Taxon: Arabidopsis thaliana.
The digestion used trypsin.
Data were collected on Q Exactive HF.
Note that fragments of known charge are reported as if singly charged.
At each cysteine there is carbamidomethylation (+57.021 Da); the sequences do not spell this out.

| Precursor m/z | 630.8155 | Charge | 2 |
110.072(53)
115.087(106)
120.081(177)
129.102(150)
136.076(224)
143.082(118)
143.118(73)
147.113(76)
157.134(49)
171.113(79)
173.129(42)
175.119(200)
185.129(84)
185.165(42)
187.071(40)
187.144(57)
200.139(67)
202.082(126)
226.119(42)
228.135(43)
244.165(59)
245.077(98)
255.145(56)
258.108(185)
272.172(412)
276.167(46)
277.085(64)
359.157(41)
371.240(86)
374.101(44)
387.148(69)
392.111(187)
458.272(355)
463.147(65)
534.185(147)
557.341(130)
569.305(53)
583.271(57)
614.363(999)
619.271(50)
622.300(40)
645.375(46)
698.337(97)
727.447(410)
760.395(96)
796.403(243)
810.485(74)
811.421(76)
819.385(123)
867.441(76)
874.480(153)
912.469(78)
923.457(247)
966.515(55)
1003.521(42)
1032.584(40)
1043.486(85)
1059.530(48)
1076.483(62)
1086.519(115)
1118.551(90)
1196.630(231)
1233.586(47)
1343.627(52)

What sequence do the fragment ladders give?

At charge 2+, a precursor m/z of 630.8155 gives a neutral mass of 1259.616 Da.

y ladder as read from the C-terminus, with water plus a proton (19.018) as the base:
y1 175.119: +156.101 = R
y2 272.172: +97.053 = P
y3 371.240: +99.068 = V
y4 458.272: +87.032 = S
y5 557.341: +99.069 = V
y6 614.363: +57.022 = G
y7 727.447: +113.084 = L/I
y8 874.480: +147.033 = M(+15.99)
y9 1003.521: +129.041 = E
y10 1118.551: +115.030 = D
Delta (MH+ - last y): 142.07 = possibly A + A

b series, reading in from the N-terminus, initial value a proton (1.007):
b2 143.082: +142.075 = possibly A + A
b3 258.108: +115.026 = D
b4 387.148: +129.040 = E
b5 534.185: +147.037 = M(+15.99)
b(n) 1086.519: +552.334 = a stretch that the mass alone does not identify
From the final b ion to the full peptide (MH+, water subtracted): 156.09 = R

Together the steps give {142.075}DEM[+15.9949]LGVSVPR, with each open stretch written as its mass. Each L may be isoleucine.

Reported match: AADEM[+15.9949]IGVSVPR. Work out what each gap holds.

- AA: calculated 142.074, observed 142.075
Its calculated mass is 1259.618 Da, and the precursor gives 1259.616.

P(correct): 0.99
Fragment annotation: 115.087 -> a_2+; 143.082 -> b_2+; 143.118 -> internal IG-CO; 171.113 -> internal IG; 175.119 -> y_1+; 187.071 -> internal AD; 245.077 -> internal DE; 255.145 -> y_2-NH3+; 258.108 -> b_3+; 272.172 -> y_2+; 277.085 -> internal EM[+15.9949]; 359.157 -> a_4+; 371.240 -> y_3+; 374.101 -> internal DEM[+15.9949]-H2O; 387.148 -> b_4+; 392.111 -> internal DEM[+15.9949]; 458.272 -> y_4+; 463.147 -> internal ADEM[+15.9949]; 534.185 -> b_5+; 557.341 -> y_5+; 583.271 -> b_6-CH4SO+; 614.363 -> y_6+; 622.300 -> p-NH3++; 727.447 -> y_7+; 810.485 -> y_8-CH4SO+; 874.480 -> y_8+; 1003.521 -> y_9+; 1086.519 -> b_11+; 1118.551 -> y_10+